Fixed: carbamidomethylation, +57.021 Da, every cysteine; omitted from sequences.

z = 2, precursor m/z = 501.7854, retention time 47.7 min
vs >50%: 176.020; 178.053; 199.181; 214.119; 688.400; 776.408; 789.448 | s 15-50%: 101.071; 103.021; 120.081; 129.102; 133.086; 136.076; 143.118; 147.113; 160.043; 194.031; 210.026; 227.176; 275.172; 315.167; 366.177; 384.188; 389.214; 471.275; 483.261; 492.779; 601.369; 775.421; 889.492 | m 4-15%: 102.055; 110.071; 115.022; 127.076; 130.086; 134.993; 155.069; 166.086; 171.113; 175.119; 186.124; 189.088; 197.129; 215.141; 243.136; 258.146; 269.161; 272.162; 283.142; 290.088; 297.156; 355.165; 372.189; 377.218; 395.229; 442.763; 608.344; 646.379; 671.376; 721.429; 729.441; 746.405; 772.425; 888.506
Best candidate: [Carbamyl]-GLTSVINQK - 90%
Mods: carbamylation on the N-terminus; Monoisotopic mass: 1001.5506 Da; Mass error: +5.7 ppm; Intensity explained: 42%; Backbone bonds with an ion: 6 of 8; Source protein: L-lactate dehydrogenase B chain (LDHB, P07195); Taxon: Homo sapiens; Neutral mass: 1001.556 Da; Stretches of unproven order: G1-L2, V5-I6
Ion assignments: imm Q at 101.071 | y1-H2O at 129.102 | y1-NH3 at 130.086 | y1 at 147.113 | a2 at 186.124 | b2 at 214.119 | y2-NH3 at 258.146 | y2 at 275.172 | b3-H2O at 297.156 | b3 at 315.167 | y3-NH3 at 372.189 | b4-H2O at 384.188 | y3 at 389.214 | y7²⁺ at 395.229 | y8-H2O²⁺ at 442.763 | b5-H2O at 483.261 | precursor-H2O²⁺ at 492.779 | y5 at 601.369 | y6-NH3 at 671.376 | y6 at 688.400 | y7-NH3 at 772.425 | y7 at 789.448

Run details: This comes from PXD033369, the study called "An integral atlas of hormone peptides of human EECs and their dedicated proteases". The sample was taken from Homo sapiens. Sample details: genotype: PCSK1 and PCSK2 double knockout. The peptides result from digestion with trypsin. Run on Orbitrap Exploris 480.